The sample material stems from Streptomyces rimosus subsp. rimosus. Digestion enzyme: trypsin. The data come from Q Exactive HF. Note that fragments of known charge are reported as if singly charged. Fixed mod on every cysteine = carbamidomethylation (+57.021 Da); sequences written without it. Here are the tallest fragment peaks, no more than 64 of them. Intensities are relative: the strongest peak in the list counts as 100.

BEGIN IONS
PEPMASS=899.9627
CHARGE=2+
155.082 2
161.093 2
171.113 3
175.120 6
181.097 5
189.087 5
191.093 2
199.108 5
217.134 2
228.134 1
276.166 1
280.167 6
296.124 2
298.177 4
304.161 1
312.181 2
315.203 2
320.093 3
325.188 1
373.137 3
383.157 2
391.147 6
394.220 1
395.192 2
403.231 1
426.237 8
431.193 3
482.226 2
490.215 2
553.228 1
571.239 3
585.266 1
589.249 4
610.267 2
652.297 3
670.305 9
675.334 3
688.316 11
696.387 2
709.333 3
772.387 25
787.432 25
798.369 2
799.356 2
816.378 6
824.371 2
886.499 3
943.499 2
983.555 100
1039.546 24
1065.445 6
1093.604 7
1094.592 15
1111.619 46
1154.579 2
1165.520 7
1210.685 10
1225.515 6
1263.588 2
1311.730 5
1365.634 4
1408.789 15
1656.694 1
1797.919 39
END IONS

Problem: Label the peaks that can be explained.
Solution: 161.093: a2, 171.113: int PT-CO, 175.120: y1, 181.097: int PT-H2O, 189.087: b2, 199.108: int PT, 228.134: int VQ, 280.167: int PTV-H2O, 298.177: int PTV, 304.161: y2, 325.188: int VQP, 373.137: b4-H2O, 391.147: b4, 403.231: y3, 426.237: int PTVQ, 571.239: b6-H2O, 589.249: b6, 670.305: b7-H2O, 688.316: b7, 696.387: y13-NH3^2, 787.432: y7, 798.369: b8-H2O, 799.356: b8-NH3, 816.378: b8, 886.499: y8, 983.555: y9, 1093.604: y10-H2O, 1094.592: y10-NH3, 1111.619: y10, 1210.685: y11, 1311.730: y12, 1408.789: y13

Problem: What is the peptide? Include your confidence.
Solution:
#1 TSSDPTVQPVPTSVVER - near certain, 99%